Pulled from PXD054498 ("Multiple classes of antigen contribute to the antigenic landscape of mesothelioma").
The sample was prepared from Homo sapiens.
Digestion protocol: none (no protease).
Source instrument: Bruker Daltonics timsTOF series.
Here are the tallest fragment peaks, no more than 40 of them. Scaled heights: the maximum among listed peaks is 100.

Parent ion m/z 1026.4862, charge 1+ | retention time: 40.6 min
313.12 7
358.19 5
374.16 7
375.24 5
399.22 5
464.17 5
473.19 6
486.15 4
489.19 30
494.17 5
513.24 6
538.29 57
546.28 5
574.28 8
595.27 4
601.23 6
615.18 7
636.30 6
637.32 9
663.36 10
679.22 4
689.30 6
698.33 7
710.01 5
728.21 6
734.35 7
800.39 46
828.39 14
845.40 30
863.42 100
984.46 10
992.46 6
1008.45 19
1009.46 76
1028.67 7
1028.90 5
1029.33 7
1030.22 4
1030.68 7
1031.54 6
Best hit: PEFDLSRY (confidence 99%)
Modifications: none; Backbone bonds with an ion: 5 of 7; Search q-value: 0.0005; Organism: Homo sapiens; Precursor neutral mass: 1025.479 Da
What each peak is: 538.29 y_4, 800.39 y_6, 374.16 b_3, 489.19 b_4, 689.30 b_6, 845.40 b_7, 636.30 y_5-NH3, 828.39 b_7-NH3, 1008.45 precursor-H2O, 1009.46 precursor-NH3